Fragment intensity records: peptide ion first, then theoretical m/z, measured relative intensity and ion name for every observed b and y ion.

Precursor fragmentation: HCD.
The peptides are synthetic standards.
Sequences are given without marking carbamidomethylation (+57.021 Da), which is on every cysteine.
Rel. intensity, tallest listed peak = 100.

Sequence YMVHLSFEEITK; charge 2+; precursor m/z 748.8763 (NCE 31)
147.113; 29 y1
248.160; 60 y2
295.111; 54 b2
361.245; 17 y3
394.180; 5 b3
504.236; 5 b8++
531.238; 43 b4
552.290; 100 y9++
568.758; 6 b9++
601.824; 32 y10++
619.330; 9 y5
644.323; 35 b5
667.345; 13 y11++
675.824; 5 b11++
731.354; 13 b6
766.398; 15 y6
853.430; 97 y7
878.423; 7 b7
966.514; 87 y8
1007.466; 20 b8
1103.573; 52 y9
1136.508; 46 b9
1202.642; 20 y10
1249.592; 13 b10

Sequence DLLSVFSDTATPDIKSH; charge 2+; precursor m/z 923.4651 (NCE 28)
156.077; 47 y1
229.118; 65 b2
243.109; 21 y2
342.202; 46 b3
371.204; 28 y3
429.234; 40 b4
484.288; 23 y4
528.303; 14 b5
586.283; 5 y11++
599.315; 5 y5
659.817; 19 y12++
675.371; 11 b6
696.367; 100 y6
709.352; 14 y13++
752.868; 30 y14++
762.403; 5 b7
797.415; 37 y7
809.410; 25 y15++
865.952; 2 y16++
868.452; 19 y8
877.430; 4 b8
969.500; 26 y9
978.478; 5 b9
1049.515; 2 b10
1084.527; 26 y10
1150.563; 7 b11
1171.559; 65 y11
1318.627; 91 y12
1417.696; 16 y13
1504.728; 21 y14
1690.853; 4 b16

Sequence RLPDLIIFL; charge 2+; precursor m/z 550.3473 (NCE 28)
132.102; 12 y1
270.192; 1 b2
279.170; 100 y2
298.182; 2 b5++
354.724; 13 b6++
392.254; 4 y3
411.266; 8 b7++
482.272; 7 b4
484.800; 2 b8++
595.356; 22 b5
708.440; 71 b6
821.524; 80 b7
968.593; 10 b8

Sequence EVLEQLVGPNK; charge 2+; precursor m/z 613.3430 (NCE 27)
147.113; 3 y1
229.118; 35 b2
261.156; 2 y2
342.202; 9 b3
358.208; 16 y3
378.224; 2 y7++
415.230; 100 y4
442.745; 2 y8++
471.245; 4 b4
499.287; 16 y9++
514.298; 37 y5
548.822; 1 y10++
599.304; 4 b5
627.382; 29 y6
712.388; 9 b6
755.441; 40 y7
811.456; 5 b7
868.477; 2 b8
884.484; 52 y8
997.568; 62 y9
1096.636; 1 y10

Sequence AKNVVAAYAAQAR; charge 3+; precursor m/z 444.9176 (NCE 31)
175.119; 8 y1
200.139; 5 b2
223.130; 3 y4++
246.156; 8 y2
256.663; 1 b5++
258.648; 2 y5++
314.182; 2 b3
340.180; 6 y6++
374.215; 22 y3
413.251; 9 b4
445.252; 100 y4
512.319; 8 b5
516.289; 76 y5
583.356; 14 b6
654.393; 25 b7
679.352; 25 y6
750.389; 10 y7
817.457; 7 b8
821.426; 7 y8

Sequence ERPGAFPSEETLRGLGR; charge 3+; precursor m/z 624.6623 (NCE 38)
175.119; 39 y1
232.140; 5 y2
279.677; 2 y5++
286.151; 38 b2
336.219; 4 y6++
383.204; 2 b3
386.743; 24 y7++
402.246; 29 y4
440.225; 4 b4
451.264; 30 y8++
511.262; 24 b5
559.302; 6 y10++
607.828; 58 y11++
658.331; 43 b6
681.362; 23 y12++
716.881; 11 y13++
735.870; 4 b13++
745.392; 30 y14++
764.381; 6 b14++
793.918; 100 y15++
842.416; 7 b8
849.434; 4 b16++
971.458; 10 b9
1214.649; 5 y11

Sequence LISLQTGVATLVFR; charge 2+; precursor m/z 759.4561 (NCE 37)
175.119; 19 y1
227.175; 39 b2
314.207; 29 b3
322.187; 9 y2
421.256; 9 y3
534.340; 8 y4
635.388; 16 y5
706.425; 44 y6
805.493; 14 y7
862.515; 65 y8
963.562; 100 y9
1091.621; 60 y10
1204.705; 17 y11
1291.737; 54 y12

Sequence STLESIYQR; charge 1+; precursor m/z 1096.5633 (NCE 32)
175.119; 71 y1
302.171; 6 b3
303.178; 12 y2
431.214; 20 b4
466.241; 26 y3
518.246; 26 b5
579.325; 12 y4
631.330; 8 b6
666.357; 100 y5
908.484; 9 y7

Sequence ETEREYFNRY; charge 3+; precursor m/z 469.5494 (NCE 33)
182.081; 6 y1
231.098; 3 b2
300.150; 2 y4++
338.182; 8 y2
452.225; 56 y3
516.241; 2 b4
524.254; 15 y7++
588.775; 22 y8++
599.294; 100 y4
639.299; 19 y9++
645.284; 2 b5
762.357; 22 y5
891.400; 3 y6

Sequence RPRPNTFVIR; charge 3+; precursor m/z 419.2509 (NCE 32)
175.119; 51 y1
194.139; 1 y3++
205.635; 7 b3++
254.161; 12 b2
288.203; 19 y2
311.183; 2 b5++
361.706; 5 b6++
387.271; 40 y3
423.745; 4 y7++
435.241; 28 b7++
484.775; 47 b8++
501.796; 6 y8++
507.315; 3 b4
534.340; 30 y4
541.317; 19 b9++
550.322; 100 y9++
635.388; 13 y5
749.430; 7 y6
846.483; 25 y7
869.474; 2 b7
968.542; 4 b8

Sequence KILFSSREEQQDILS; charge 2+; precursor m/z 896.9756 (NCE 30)
219.134; 5 y2
242.186; 4 b2
355.270; 5 b3
502.339; 2 b4
609.828; 3 b10++
673.857; 6 b11++
731.370; 100 b12++
787.912; 39 b13++
832.504; 1 b7
844.454; 17 b14++
1090.589; 3 b9
1204.580; 2 y10
1218.648; 3 b10
1291.612; 3 y11
1438.681; 2 y12
1461.733; 3 b12
1551.765; 2 y13

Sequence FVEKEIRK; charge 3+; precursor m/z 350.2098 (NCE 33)
147.113; 10 y1
208.653; 3 y3++
247.144; 3 b2
273.174; 4 y4++
303.214; 15 y2
337.221; 22 y5++
401.743; 11 y6++
416.298; 44 y3
451.277; 14 y7++
545.341; 100 y4
673.436; 47 y5
802.478; 25 y6